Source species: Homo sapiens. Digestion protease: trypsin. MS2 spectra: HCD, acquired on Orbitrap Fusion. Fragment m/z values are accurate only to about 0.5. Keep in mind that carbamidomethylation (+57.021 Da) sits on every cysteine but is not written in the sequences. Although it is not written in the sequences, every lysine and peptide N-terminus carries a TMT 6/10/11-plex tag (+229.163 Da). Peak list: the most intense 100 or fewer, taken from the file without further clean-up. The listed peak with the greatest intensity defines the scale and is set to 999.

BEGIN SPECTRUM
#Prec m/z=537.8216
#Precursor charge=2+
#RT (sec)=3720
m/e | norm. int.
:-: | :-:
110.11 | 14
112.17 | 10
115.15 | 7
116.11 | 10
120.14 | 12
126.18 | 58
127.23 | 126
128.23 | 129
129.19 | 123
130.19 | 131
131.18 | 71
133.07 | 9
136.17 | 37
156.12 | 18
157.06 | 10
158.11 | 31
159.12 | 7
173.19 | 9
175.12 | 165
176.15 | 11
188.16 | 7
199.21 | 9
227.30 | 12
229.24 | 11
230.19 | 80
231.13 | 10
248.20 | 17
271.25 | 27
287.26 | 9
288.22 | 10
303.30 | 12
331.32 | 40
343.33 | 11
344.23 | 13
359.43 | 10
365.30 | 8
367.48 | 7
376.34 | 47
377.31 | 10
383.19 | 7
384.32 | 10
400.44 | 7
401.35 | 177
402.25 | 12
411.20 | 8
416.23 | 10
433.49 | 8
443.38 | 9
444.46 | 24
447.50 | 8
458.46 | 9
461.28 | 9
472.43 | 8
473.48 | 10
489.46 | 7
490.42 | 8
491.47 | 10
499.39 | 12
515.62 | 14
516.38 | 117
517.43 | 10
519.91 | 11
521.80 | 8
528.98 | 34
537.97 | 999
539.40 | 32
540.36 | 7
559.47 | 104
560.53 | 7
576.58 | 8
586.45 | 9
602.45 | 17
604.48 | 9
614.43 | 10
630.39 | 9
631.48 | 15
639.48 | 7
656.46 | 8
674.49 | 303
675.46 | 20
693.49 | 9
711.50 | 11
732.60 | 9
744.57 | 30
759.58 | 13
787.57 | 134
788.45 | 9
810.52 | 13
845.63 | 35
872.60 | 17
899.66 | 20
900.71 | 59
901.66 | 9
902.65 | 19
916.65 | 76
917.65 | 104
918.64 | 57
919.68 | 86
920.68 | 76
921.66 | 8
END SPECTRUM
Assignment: TIDDLLR, 99%
Modifications: only the fixed ones | Chemical formula: C44[13C]4H84N11[15N]O15 | Cleavages seen: 6 of 6 | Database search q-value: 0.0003 | From protein: E3 ubiquitin-protein ligase RAD18 (RAD18, Q9NS91) | Residues the ladder does not order: none
Labelled peaks: y1-17 = 158.11 | y1 = 175.12 | y2-17 = 271.25 | y2 = 288.22 | a1 = 303.30 | b1 = 331.32 | y3-17 = 384.32 | y3 = 401.35 | y3+i = 402.25 | b2 = 444.46 | y4-17 = 499.39 | y4 = 516.38 | y4+i = 517.43 | precursor-18(2+) = 528.98 | b3 = 559.47 | b3+i = 560.53 | y5-17 = 614.43 | y5 = 631.48 | b4-18 = 656.46 | b4 = 674.49 | b4+i = 675.46 | y6 = 744.57 | b5 = 787.57 | b5+i = 788.45 | b6 = 900.71 | b6+i = 901.66